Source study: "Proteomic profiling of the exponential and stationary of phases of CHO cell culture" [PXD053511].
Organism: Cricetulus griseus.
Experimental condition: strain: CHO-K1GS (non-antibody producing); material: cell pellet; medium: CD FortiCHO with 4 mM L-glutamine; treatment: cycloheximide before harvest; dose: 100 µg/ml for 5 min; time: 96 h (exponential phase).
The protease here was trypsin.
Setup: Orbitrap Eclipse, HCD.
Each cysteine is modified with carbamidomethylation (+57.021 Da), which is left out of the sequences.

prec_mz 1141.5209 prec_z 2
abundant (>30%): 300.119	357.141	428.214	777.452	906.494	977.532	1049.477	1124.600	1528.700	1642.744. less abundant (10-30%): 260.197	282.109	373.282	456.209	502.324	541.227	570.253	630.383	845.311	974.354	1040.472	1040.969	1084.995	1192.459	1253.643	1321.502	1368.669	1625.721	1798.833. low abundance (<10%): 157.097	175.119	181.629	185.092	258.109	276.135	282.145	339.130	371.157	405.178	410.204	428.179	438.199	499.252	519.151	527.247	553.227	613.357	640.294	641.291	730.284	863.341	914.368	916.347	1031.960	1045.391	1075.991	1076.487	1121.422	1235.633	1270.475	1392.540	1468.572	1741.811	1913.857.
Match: (ac)-AAPSDGVNCDEFAEFQELLK
Confidence: 99%
Theoretical neutral mass: 2281.0209 Da; Error: +2.8 ppm; Share of listed intensity explained: 81%; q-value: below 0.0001; Protein match: Protein MIX23 (Mix23, G3HAJ9); Organism: Cricetulus griseus
Peak annotations:
y2: 260.197
y3: 373.282
y4: 502.324
y5: 630.383
y6: 777.452
y7: 906.494
y8: 977.532
y9: 1124.600
y10: 1253.643
y11: 1368.669
y12: 1528.700
y13: 1642.744
y14: 1741.811
y15: 1798.833
y16: 1913.857
y18^2: 1049.477
y19^2: 1084.995
b2: 185.092
b3: 282.145
b6: 541.227
b7: 640.294
b9: 914.368
y5-NH3: 613.357
y10-H2O: 1235.633
y13-NH3: 1625.721
y18-H2O^2: 1040.472
y18-NH3^2: 1040.969
y19-H2O^2: 1075.991
y19-NH3^2: 1076.487
a2: 157.097
internal QE: 258.109
internal FQ: 276.135
internal PSD-H2O: 282.109
internal PSD: 300.119
internal PSDG: 357.141
internal APSD: 371.157
internal EFQ: 405.178
internal PSDGV: 456.209
internal NCDE: 519.151
internal PSDGVN: 570.253